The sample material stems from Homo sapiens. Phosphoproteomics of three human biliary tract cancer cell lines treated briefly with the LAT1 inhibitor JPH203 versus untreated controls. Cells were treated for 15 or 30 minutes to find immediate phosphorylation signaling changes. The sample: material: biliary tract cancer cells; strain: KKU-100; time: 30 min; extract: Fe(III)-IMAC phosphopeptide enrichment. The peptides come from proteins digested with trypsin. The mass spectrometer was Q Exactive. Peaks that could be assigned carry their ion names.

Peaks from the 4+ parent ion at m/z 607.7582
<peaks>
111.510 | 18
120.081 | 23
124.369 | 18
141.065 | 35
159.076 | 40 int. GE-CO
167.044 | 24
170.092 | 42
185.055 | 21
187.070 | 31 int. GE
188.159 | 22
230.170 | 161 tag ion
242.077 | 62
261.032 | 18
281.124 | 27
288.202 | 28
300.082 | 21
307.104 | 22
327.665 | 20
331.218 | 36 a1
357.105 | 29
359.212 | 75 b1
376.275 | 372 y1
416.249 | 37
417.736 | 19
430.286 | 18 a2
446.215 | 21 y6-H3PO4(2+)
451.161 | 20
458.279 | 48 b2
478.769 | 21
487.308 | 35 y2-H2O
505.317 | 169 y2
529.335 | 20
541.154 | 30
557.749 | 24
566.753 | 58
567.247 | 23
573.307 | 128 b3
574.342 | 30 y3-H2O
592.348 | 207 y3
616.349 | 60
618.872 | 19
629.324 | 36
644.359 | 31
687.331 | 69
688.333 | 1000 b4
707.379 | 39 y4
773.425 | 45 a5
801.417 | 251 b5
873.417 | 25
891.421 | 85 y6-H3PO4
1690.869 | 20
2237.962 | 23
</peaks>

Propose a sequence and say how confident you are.
(tmt)-EVDDILGEGS(ph)DDS(ph)DSEK(tmt), probability 0.99

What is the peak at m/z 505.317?
m/z 505.317 is assigned as y2, that is, the last 2 residues (EK), charge 1+.

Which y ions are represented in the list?
y1, y2, y3 and y4.